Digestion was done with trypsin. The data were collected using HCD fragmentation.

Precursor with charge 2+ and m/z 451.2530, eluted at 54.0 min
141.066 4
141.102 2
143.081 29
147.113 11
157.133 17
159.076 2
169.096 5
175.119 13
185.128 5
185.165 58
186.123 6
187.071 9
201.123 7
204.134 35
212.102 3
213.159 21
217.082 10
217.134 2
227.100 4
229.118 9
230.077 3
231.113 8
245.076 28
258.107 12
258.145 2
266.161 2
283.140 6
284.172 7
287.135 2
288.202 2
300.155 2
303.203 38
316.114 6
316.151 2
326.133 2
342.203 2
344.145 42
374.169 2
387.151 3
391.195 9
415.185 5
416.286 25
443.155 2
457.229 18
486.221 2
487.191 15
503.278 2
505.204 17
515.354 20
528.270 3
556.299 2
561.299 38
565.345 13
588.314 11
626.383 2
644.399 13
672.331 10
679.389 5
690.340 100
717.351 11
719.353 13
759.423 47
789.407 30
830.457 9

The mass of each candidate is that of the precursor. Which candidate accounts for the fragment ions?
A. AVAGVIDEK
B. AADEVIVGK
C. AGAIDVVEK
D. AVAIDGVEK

It is B, AADEVIVGK. Ion matches (b and y): 2 for A, 12 for B, 2 for C and 2 for D.

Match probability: 0.99
Assigned peaks: 759.423 [y7], 344.145 [int(DEV)], 303.203 [y3], 204.134 [y2], 143.081 [b2], 416.286 [y4], 515.354 [y5], 457.229 [int(DEVI)], 644.399 [y6], 258.107 [b3], 147.113 [y1], 830.457 [y8], 186.123 [y2-18], 316.114 [int(ADE)], 415.185 [int(ADEV)], 387.151 [b4], 626.383 [y6-18], 326.133 [int(DEV-18)], 486.221 [b5], 342.203 [int(EVI)]